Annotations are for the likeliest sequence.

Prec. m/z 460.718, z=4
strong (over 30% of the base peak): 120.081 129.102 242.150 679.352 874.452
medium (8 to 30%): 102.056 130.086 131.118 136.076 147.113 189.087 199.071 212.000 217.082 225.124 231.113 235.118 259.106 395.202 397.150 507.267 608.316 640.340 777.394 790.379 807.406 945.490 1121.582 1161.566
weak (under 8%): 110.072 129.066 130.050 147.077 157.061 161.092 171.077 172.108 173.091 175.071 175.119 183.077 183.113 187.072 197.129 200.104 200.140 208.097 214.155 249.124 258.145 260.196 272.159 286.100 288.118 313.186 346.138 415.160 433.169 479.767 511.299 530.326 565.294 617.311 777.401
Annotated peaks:
mz,ion
147.113,y1 +K
260.196,y2 +L
511.299,y4 +HN
640.340,y5 +E
777.401,y6 +H
874.452,y7 +P
945.490,y8 +A
1161.566,y10 +SE
129.102,y1-H2O
130.086,y1-NH3
259.106,b2-H2O
346.138,b3-H2O
433.169,b4-H2O
102.056,a1
249.124,a2
288.118,int(SEA)
110.072,Imm-H
120.081,Imm-F
First choice: EFSSEVSEAPHEHNLK
Probability correct: 0.98
PTMs: none
Monoisotopic mass: 1838.8435 Da
Explained intensity: 36%
Bond coverage: 8 of 15
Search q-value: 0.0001
Protein match: Uncharacterized protein YabN (yabN, P37556)
Protein positions: 402-417
Protein's organism: Bacillus subtilis
Residues whose order the peaks leave open: E1-V6, S7-E8, H13-N14

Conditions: The sample was sourced from Bacillus subtilis subsp. subtilis str. 168. Experimental condition: strain: 168. Proteolytic enzyme: trypsin. The data come from Q Exactive.